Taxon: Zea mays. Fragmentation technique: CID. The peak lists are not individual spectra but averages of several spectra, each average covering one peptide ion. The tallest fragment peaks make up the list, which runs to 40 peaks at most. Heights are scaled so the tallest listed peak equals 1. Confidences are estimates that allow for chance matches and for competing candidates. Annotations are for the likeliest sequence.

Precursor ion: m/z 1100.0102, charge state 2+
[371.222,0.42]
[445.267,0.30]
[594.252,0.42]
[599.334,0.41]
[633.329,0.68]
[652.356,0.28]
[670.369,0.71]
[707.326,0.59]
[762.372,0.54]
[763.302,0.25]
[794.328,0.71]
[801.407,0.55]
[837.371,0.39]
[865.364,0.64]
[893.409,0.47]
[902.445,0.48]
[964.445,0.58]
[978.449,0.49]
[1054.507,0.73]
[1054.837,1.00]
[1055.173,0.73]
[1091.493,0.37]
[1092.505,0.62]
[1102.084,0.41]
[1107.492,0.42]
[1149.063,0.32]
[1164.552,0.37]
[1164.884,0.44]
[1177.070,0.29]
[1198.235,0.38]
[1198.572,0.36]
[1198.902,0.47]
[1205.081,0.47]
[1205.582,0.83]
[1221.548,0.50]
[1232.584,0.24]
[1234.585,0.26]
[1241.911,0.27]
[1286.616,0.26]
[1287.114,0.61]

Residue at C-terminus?
Lysine, i.e. K.

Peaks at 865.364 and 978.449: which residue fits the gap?
Subtraction gives 113.085, which matches the residue mass of leucine or isoleucine (L/I) (113.084).

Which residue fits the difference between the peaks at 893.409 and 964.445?
A residue mass of 71.037, that of alanine (A), matches the observed gap of 71.036.

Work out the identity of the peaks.
445.267 -> y4+, 594.252 -> b5+, 633.329 -> y6+, 762.372 -> y7+, 794.328 -> b7+, 837.371 -> a8+, 865.364 -> b8+, 893.409 -> y8+, 964.445 -> y9+, 978.449 -> b9+, 1091.493 -> precursor-NH3++, 1092.505 -> y10+, 1107.492 -> b10+, 1221.548 -> y11+

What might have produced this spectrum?
YMGLEAEALEQAMEGMANLK (very high, 99%)

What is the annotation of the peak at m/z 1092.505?
Peak m/z 1092.505 -> y10+: the last 10 residues (QAMEGMANLK), charge 1+.